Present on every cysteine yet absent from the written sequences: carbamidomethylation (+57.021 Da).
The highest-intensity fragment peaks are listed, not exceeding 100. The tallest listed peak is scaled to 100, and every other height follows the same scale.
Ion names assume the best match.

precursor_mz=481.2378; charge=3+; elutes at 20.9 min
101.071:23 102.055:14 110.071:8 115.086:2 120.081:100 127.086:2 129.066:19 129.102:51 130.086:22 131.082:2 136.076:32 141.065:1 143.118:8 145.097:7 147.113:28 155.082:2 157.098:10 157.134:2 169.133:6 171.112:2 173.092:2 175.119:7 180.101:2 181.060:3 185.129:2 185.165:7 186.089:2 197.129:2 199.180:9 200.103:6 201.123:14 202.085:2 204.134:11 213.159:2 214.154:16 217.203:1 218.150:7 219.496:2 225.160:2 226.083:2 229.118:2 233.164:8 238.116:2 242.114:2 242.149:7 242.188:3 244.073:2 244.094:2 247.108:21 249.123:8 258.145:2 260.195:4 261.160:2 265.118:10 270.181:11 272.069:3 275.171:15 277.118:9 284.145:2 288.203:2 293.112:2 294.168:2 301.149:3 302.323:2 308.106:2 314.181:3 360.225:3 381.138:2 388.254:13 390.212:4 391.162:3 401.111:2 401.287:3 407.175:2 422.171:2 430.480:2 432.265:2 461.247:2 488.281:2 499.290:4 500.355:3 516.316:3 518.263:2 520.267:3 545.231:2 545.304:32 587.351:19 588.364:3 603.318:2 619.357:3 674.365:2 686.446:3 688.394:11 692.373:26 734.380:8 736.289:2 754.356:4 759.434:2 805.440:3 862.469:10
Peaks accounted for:
120.081 immonium F
129.102 y1-18
136.076 immonium Y
147.113 y1
101.071 immonium Q
130.086 y1-17
587.351 y6
275.171 y3
102.055 a1
201.123 y2-17
388.254 y4
688.394 y7
265.118 a2
218.150 y2
242.149 IGA internal
499.290 y5-17
301.149 TAQ internal
391.162 FEN internal
516.316 y5
736.289 b6-18
422.171 b3-18
293.112 b2
258.145 y3-17
759.434 y8
Best hit: EYFENATAQIGAK - firm, 99%
Modified residues: none
Chemical formula: C64H96N16O22
Calculated monoisotopic mass: 1440.6885 Da
Error: +2.1 ppm
Intensity explained: 51%
Bond coverage: 9 of 12
Neutral mass: 1440.692 Da
Order not shown by the fragments: E1-Y2, F3-N5

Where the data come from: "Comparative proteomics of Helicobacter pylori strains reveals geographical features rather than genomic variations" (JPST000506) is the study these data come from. Sample conditions: organism: Helicobacter pylori. Peptides were generated by digestion with trypsin.